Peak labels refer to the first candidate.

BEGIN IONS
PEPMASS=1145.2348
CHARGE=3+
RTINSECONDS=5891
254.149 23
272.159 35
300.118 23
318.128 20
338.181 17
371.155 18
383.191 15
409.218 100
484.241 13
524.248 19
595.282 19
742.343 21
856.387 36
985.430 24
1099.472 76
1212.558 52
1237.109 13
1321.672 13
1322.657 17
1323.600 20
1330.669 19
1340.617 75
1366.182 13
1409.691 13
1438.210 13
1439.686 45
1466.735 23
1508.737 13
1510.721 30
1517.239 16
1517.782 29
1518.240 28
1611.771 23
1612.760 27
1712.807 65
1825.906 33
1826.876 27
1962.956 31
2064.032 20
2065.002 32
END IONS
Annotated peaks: 338.18 [y2] | 409.22 [y3] | 524.25 [y4] | 595.28 [y5] | 742.34 [y6] | 856.39 [y7] | 985.43 [y8] | 1099.47 [y9] | 1212.56 [y10] | 1340.62 [y11] | 1439.69 [y12] | 1510.72 [y13] | 1611.77 [y14] | 1712.81 [y15] | 1825.91 [y16] | 1962.96 [y17] | 2064.03 [y18] | 1330.67 [y24^2] | 1366.18 [y25^2] | 1409.69 [y26^2] | 1438.21 [y27^2] | 1466.74 [y28^2] | 1517.24 [y29^2] | 272.16 [b3] | 1323.60 [y11-NH3] | 1237.11 [y22-NH3^2] | 1321.67 [y24-H2O^2] | 1508.74 [y29-NH3^2] | 254.15 [b3-H2O] | 383.19 [b4-H2O] | 484.24 [b5-H2O] | 300.12 [int SET-H2O] | 318.13 [int SET]
Peptide call: IASETGGSAGLQQAVTHLTTAVQLNENFADAYR (99%)
Mods: none | Error: -2.4 ppm | Cleavages seen: 24 of 32 | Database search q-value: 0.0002 | Protein: Peptidase M48 domain-containing protein (NITMOv2_1069, A0A0K2G986)

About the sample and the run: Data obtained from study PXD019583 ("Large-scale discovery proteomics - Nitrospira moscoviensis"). The sample material stems from Nitrospira moscoviensis. Proteolytic enzyme: trypsin. The mass spectrometer used for acquisition was Q Exactive.